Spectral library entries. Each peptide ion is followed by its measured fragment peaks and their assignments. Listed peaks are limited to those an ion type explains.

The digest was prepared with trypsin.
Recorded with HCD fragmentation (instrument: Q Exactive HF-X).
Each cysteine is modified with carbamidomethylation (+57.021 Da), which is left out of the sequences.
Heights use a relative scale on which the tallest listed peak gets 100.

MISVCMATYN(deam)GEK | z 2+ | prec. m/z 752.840
- 104.055=15 "immonium M"
- 129.104=10 "y1-H2O+"
- 147.115=17 "y1+"
- 217.140=100 "a2+"
- 245.136=36 "b2+"
- 314.155=26 "b3-H2O+"
- 332.170=18 "b3+"
- 333.180=12 "y3+"
- 448.210=26 "y4+"
- 611.277=12 "y5+"
- 712.328=21 "y6+"
- 783.357=27 "y7+"
- 914.402=27 "y8+"
- 1074.439=36 "y9+"
- 1173.503=11 "y10+"
- 1260.540=37 "y11+"
How sure: 0.98

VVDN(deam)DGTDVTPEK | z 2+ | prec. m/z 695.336
- 102.057=3 "immonium E"
- 129.104=7 "y1-H2O+"
- 130.088=3 "y1-NH3+"
- 147.115=9 "y1+"
- 171.151=100 "a2+"
- 187.110=2 "internal-VD-CO"
- 199.147=40 "b2+"
- 215.106=4 "internal-VD"
- 227.105=3 "internal-PE"
- 231.063=2 "internal-DN(deam)"
- 256.097=6 "internal-DGT-H2O"
- 258.149=3 "y2-H2O+"
- 274.106=6 "internal-DGT"
- 276.159=3 "y2+"
- 314.176=8 "b3+"
- 330.136=2 "internal-VDN(deam)"
- 346.093=2 "internal-DN(deam)D"
- 373.213=45 "y3+"
- 429.202=2 "b4+"
- 445.165=4 "internal-VDN(deam)D"
- 474.262=21 "y4+"
- 573.334=7 "y5+"
- 645.800=2 "y12++"
- 688.361=5 "y6+"
- 789.410=4 "y7+"
- 846.432=17 "y8+"
- 898.392=3 "b9-H2O+"
- 943.454=2 "y9-H2O+"
- 961.460=13 "y9+"
- 1076.485=12 "y10+"
- 1173.516=5 "y11-H2O+"
- 1191.516=64 "y11+"
- 1290.589=8 "y12+"
How sure: 0.99

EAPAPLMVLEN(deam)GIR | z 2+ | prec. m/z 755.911
- 102.057=3 "a1+"
- 104.054=3 "immonium M"
- 141.104=26 "internal-AP-CO"
- 169.100=40 "internal-AP"
- 173.094=14 "a2+"
- 175.122=12 "y1+"
- 183.079=6 "b2-H2O+"
- 183.152=27 "internal-PL-CO"
- 201.090=16 "b2+"
- 211.147=33 "internal-PL"
- 240.137=6 "internal-APA"
- 266.154=5 "internal-PAP"
- 280.133=38 "b3-H2O+"
- 288.206=2 "y2+"
- 298.144=18 "b3+"
- 341.187=5 "a4+"
- 342.189=16 "internal-PLM"
- 344.202=3 "internal-LMV"
- 345.229=41 "y3+"
- 351.171=14 "b4-H2O+"
- 369.181=10 "b4+"
- 379.240=11 "internal-PAPL"
- 441.258=12 "internal-PLMV"
- 448.226=5 "b5-H2O+"
- 460.257=23 "y4+"
- 510.284=7 "internal-PAPLM"
- 561.311=15 "b6-H2O+"
- 571.824=81 "y10++"
- 589.302=20 "y5+"
- 607.342=8 "y11++"
- 609.351=5 "internal-PAPLMV"
- 655.870=23 "y12++"
- 692.355=2 "b7-H2O+"
- 702.389=42 "y6+"
- 801.457=39 "y7+"
- 932.500=54 "y8+"
- 1045.585=15 "y9+"
- 1142.639=100 "y10+"
- 1213.671=11 "y11+"
- 1310.736=11 "y12+"
How sure: 0.99

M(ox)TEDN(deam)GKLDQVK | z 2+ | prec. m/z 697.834
- 101.073=9 "immonium Q"
- 129.104=77 "y1-H2O+"
- 130.088=36 "y1-NH3+"
- 147.115=82 "y1+"
- 185.095=12 "b2-CH4SO+"
- 221.098=24 "a2+"
- 246.185=26 "y2+"
- 249.093=67 "b2+"
- 357.221=14 "y3-NH3+"
- 374.247=28 "y3+"
- 378.137=16 "b3+"
- 489.273=30 "y4+"
- 493.168=21 "b4+"
- 575.256=12 "b10++"
- 602.357=36 "y5+"
- 615.313=22 "y11-H2O++"
- 624.782=17 "b11++"
- 688.833=100 "prec-H2O++"
- 787.479=45 "y7+"
- 902.510=21 "y8+"
- 1017.538=55 "y9+"
- 1021.432=19 "b9+"
- 1146.581=35 "y10+"
How sure: 0.99

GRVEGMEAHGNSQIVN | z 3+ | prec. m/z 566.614
- 101.073=4 "immonium Q"
- 102.057=7 "immonium E"
- 110.073=8 "immonium H"
- 116.036=3 "y1-NH3+"
- 133.063=79 "y1+"
- 169.063=3 "internal-EG-H2O"
- 172.074=6 "internal-GN"
- 173.094=4 "internal-EA-CO"
- 185.167=3 "internal-IV-CO"
- 187.074=7 "internal-EG"
- 201.089=5 "internal-EA"
- 201.126=5 "internal-VE-CO"
- 213.163=3 "internal-IV"
- 215.104=8 "y2-NH3+"
- 229.121=5 "internal-VE"
- 232.132=20 "y2+"
- 442.247=5 "b4+"
- 484.231=6 "b9++"
- 512.742=7 "b10++"
- 569.764=21 "b11++"
- 604.275=17 "b12-H2O++"
- 613.280=24 "b12++"
- 668.305=66 "b13-H2O++"
- 677.311=100 "b13++"
- 724.844=5 "b14-H2O++"
- 725.342=8 "b14-NH3++"
- 733.854=47 "b14++"
- 783.389=5 "b15++"
- 830.394=14 "b8+"
- 967.463=8 "b9+"
How sure: 0.99